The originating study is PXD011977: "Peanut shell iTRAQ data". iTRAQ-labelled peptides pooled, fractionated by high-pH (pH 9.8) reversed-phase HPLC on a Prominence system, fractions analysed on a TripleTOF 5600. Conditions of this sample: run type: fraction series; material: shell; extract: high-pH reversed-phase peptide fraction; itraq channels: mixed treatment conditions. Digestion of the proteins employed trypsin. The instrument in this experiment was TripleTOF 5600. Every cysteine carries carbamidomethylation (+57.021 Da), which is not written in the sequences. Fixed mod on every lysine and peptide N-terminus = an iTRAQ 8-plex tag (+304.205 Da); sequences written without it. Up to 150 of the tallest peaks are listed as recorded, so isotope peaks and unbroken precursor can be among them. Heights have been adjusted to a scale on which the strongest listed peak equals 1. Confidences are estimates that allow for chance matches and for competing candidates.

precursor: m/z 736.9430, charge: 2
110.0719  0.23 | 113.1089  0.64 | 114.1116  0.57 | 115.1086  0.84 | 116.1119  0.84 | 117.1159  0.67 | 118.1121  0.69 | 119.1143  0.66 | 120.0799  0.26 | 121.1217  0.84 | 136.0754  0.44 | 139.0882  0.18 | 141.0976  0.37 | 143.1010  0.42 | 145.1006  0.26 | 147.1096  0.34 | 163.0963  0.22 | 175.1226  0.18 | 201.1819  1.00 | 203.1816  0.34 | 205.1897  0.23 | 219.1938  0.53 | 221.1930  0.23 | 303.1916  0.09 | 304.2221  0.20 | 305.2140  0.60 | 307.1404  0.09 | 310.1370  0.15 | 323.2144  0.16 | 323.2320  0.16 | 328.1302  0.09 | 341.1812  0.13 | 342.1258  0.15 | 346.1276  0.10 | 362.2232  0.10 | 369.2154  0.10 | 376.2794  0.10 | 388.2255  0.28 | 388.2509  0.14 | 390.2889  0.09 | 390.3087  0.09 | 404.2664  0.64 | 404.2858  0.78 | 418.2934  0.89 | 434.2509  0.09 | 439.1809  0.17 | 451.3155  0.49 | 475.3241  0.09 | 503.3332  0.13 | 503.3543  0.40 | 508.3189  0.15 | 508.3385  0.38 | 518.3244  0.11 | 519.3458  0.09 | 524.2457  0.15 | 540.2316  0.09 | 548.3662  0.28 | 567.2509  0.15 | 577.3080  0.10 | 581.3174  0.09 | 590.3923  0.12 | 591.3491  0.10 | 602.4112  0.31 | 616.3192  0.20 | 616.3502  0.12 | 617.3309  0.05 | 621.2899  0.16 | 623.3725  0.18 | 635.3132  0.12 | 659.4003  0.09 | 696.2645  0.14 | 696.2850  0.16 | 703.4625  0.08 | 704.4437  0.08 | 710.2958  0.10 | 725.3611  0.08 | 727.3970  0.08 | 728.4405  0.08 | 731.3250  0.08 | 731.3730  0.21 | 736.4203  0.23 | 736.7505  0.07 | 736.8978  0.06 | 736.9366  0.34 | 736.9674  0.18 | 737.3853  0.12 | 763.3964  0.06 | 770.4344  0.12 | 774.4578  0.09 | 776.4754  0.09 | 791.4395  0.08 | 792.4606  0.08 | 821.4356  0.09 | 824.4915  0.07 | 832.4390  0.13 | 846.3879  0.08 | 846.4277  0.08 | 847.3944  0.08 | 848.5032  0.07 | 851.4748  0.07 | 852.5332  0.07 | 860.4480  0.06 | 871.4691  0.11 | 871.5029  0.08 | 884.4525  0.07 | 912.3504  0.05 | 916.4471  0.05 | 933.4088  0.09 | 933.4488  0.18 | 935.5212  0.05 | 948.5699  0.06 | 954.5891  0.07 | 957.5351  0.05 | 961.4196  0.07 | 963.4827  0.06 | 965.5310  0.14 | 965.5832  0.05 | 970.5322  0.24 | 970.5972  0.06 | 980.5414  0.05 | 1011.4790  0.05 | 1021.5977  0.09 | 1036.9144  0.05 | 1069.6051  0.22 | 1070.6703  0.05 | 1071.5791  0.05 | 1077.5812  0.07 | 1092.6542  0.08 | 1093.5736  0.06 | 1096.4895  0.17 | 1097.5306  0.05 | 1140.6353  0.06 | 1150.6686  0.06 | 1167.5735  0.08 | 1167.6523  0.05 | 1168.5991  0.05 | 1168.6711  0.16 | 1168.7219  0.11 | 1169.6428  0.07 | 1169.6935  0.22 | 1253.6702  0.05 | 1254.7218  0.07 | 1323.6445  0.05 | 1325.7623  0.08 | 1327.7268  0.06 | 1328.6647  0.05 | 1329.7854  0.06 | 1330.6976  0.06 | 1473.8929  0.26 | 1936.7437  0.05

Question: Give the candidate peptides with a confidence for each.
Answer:
  VVVTFDGK (confidence 99%)

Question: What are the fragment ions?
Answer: 113.1089 is tag reporter; 114.1116 is tag reporter; 115.1086 is tag reporter; 116.1119 is tag reporter; 117.1159 is tag reporter; 118.1121 is tag reporter; 119.1143 is tag reporter; 121.1217 is tag reporter; 305.2140 is whole tag; 376.2794 is a(1); 404.2858 is b(1); 451.3155 is y(1); 503.3543 is b(2); 508.3385 is y(2); 602.4112 is b(3); 623.3725 is y(3); 703.4625 is b(4); 728.4405 is p-NH3++; 770.4344 is y(4); 871.4691 is y(5); 970.5322 is y(6); 1069.6051 is y(7)

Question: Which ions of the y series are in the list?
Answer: y1, y2, y3, y4, y5, y6 and y7.

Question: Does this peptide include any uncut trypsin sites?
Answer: Zero missed sites.

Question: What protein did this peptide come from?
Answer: Cyanate hydratase (CYN, A0A445C853), residues 137 to 144.